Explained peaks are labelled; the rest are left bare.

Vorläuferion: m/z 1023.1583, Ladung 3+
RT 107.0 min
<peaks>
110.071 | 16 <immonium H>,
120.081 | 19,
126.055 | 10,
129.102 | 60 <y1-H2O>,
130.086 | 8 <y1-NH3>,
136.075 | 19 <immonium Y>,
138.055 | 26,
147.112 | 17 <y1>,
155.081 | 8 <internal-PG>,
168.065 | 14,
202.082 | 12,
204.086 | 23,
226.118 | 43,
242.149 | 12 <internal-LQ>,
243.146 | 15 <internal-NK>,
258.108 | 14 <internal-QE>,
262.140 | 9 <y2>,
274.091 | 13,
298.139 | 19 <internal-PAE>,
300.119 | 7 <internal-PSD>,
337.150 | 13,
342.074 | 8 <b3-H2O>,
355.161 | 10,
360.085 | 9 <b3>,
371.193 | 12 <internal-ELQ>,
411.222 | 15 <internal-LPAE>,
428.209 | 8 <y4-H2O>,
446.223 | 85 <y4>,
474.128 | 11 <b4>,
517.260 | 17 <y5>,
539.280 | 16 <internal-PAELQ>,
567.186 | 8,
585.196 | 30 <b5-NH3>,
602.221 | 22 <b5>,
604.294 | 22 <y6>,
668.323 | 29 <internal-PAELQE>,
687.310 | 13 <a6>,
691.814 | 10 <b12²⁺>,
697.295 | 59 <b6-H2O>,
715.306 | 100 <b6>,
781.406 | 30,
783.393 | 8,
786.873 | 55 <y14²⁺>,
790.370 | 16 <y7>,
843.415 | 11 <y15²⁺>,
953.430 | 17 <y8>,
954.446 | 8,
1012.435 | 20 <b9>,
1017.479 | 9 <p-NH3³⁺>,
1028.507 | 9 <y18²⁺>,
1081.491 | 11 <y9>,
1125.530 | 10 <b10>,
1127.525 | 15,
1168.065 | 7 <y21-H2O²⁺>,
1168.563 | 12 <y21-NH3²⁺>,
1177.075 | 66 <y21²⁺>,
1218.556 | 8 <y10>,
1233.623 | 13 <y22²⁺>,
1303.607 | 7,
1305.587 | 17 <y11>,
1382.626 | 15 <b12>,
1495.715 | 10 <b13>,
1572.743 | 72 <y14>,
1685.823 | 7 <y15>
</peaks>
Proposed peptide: C[Pyro-carbamidomethyl]SENKLPAELQELPGLSHQYWSAPSDK (prob. 0.70)
Observed mass: 3066.453 Da

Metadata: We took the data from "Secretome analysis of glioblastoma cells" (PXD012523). The sample comes from Homo sapiens. Recorded for this sample: strain: LN308 glioblastoma cell line; material: conditioned medium (secretome); medium: serum-free DMEM; extract: ethanol-precipitated proteins, tryptic digest. Protein digestion was performed with trypsin. For these measurements the instrument was Q Exactive and fragmentation was done by HCD.